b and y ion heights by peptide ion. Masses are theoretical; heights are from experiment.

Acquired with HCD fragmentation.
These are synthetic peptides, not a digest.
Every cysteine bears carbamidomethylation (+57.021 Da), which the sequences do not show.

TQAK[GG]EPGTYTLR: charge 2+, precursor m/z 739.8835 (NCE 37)
moz = 175.119 I = 9 id = y1
moz = 230.114 I = 25 id = b2
moz = 288.203 I = 2 id = y2
moz = 301.151 I = 7 id = b3
moz = 389.251 I = 3 id = y3
moz = 543.289 I = 1 id = b4
moz = 552.314 I = 4 id = y4
moz = 653.362 I = 2 id = y5
moz = 710.383 I = 5 id = y6
moz = 807.436 I = 100 id = y7
moz = 936.479 I = 31 id = y8
moz = 1178.616 I = 15 id = y9
moz = 1249.654 I = 26 id = y10

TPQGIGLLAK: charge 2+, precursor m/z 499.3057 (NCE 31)
moz = 147.113 I = 17 id = y1
moz = 199.108 I = 15 id = b2
moz = 218.150 I = 22 id = y2
moz = 327.166 I = 3 id = b3
moz = 331.234 I = 12 id = y3
moz = 384.188 I = 3 id = b4
moz = 400.255 I = 5 id = y8²⁺
moz = 444.318 I = 2 id = y4
moz = 448.782 I = 100 id = y9²⁺
moz = 497.272 I = 2 id = b5
moz = 501.340 I = 23 id = y5
moz = 614.424 I = 6 id = y6
moz = 667.377 I = 8 id = b7
moz = 671.445 I = 40 id = y7
moz = 780.461 I = 5 id = b8
moz = 799.504 I = 19 id = y8
moz = 896.556 I = 6 id = y9

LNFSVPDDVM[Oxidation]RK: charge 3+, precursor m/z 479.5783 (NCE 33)
moz = 147.113 I = 3 id = y1
moz = 228.134 I = 26 id = b2
moz = 275.163 I = 3 id = y4²⁺
moz = 303.214 I = 1 id = y2
moz = 332.676 I = 5 id = y5²⁺
moz = 390.189 I = 2 id = y6²⁺
moz = 438.716 I = 100 id = y7²⁺
moz = 450.249 I = 3 id = y3
moz = 488.250 I = 14 id = y8²⁺
moz = 531.766 I = 6 id = y9²⁺
moz = 549.318 I = 5 id = y4
moz = 605.300 I = 6 id = y10²⁺
moz = 662.322 I = 2 id = y11²⁺
moz = 664.345 I = 8 id = y5
moz = 779.372 I = 7 id = y6
moz = 876.424 I = 43 id = y7
moz = 975.493 I = 2 id = y8
moz = 1062.525 I = 3 id = y9

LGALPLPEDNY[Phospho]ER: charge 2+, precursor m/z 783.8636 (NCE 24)
moz = 171.113 I = 3 id = b2
moz = 175.119 I = 1 id = y1
moz = 242.150 I = 40 id = b3
moz = 355.234 I = 23 id = b4
moz = 452.287 I = 11 id = b5
moz = 501.682 I = 14 id = y7²⁺
moz = 565.371 I = 23 id = b6
moz = 606.750 I = 89 id = y9²⁺
moz = 661.234 I = 3 id = y4
moz = 663.292 I = 21 id = y10²⁺
moz = 698.811 I = 1 id = y11²⁺
moz = 776.261 I = 3 id = y5
moz = 791.466 I = 1 id = b8
moz = 1002.356 I = 61 id = y7
moz = 1115.441 I = 6 id = y8
moz = 1212.493 I = 100 id = y9

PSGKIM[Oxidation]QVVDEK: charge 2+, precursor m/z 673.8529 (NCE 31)
moz = 147.113 I = 100 id = y1
moz = 185.092 I = 19 id = b2
moz = 242.114 I = 22 id = b3
moz = 276.155 I = 83 id = y2
moz = 370.208 I = 35 id = b4
moz = 391.182 I = 48 id = y3
moz = 429.231 I = 17 id = b8²⁺
moz = 483.293 I = 25 id = b5
moz = 490.251 I = 15 id = y4
moz = 581.810 I = 46 id = y10²⁺
moz = 625.326 I = 74 id = y11²⁺
moz = 630.328 I = 30 id = b6
moz = 717.378 I = 18 id = y6
moz = 758.387 I = 16 id = b7
moz = 857.455 I = 13 id = b8
moz = 864.413 I = 40 id = y7
moz = 956.523 I = 22 id = b9
moz = 977.497 I = 37 id = y8
moz = 1071.550 I = 40 id = b10
moz = 1200.593 I = 29 id = b11

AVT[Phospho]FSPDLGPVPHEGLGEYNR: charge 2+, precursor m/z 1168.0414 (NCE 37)
moz = 171.113 I = 4 id = b2
moz = 175.119 I = 6 id = y1
moz = 452.225 I = 9 id = y3
moz = 586.278 I = 11 id = y10²⁺
moz = 638.289 I = 9 id = y5
moz = 712.849 I = 6 id = y13²⁺
moz = 769.392 I = 8 id = y14²⁺
moz = 808.395 I = 28 id = y7
moz = 875.431 I = 20 id = y16²⁺
moz = 937.437 I = 15 id = y8
moz = 1074.496 I = 12 id = y9
moz = 1171.549 I = 100 id = y10
moz = 1270.617 I = 6 id = y11
moz = 1367.670 I = 19 id = y12
moz = 1424.692 I = 32 id = y13
moz = 1537.776 I = 11 id = y14
moz = 1749.855 I = 11 id = y16

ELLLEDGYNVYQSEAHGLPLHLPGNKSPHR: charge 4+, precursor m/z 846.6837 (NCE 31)
moz = 175.119 I = 11 id = y1
moz = 243.134 I = 72 id = b2
moz = 356.218 I = 35 id = b3
moz = 409.231 I = 5 id = y3
moz = 446.741 I = 21 id = y8²⁺
moz = 469.302 I = 3 id = b4
moz = 496.263 I = 5 id = y4
moz = 503.283 I = 4 id = y9²⁺
moz = 571.812 I = 5 id = y10²⁺
moz = 676.881 I = 16 id = y12²⁺
moz = 738.401 I = 2 id = y6
moz = 746.722 I = 7 id = y20³⁺
moz = 761.934 I = 8 id = y14²⁺
moz = 779.745 I = 3 id = y21³⁺
moz = 795.422 I = 4 id = y7
moz = 830.463 I = 15 id = y15²⁺
moz = 865.982 I = 9 id = y16²⁺
moz = 891.121 I = 3 id = y24³⁺
moz = 892.475 I = 100 id = y8
moz = 929.463 I = 8 id = y25³⁺
moz = 933.456 I = 3 id = b8
moz = 972.478 I = 8 id = y26³⁺
moz = 974.019 I = 17 id = y18²⁺
moz = 1005.559 I = 11 id = y9
moz = 1010.172 I = 4 id = y27³⁺
moz = 1038.048 I = 14 id = y19²⁺
moz = 1047.499 I = 2 id = b9
moz = 1119.580 I = 48 id = y20²⁺
moz = 1121.555 I = 4 id = b20²⁺
moz = 1142.618 I = 5 id = y10
moz = 1169.114 I = 10 id = y21²⁺
moz = 1226.136 I = 11 id = y22²⁺
moz = 1307.667 I = 3 id = y23²⁺
moz = 1352.755 I = 18 id = y12
moz = 1393.692 I = 2 id = y25²⁺
moz = 1458.213 I = 3 id = y26²⁺
moz = 1522.860 I = 2 id = y14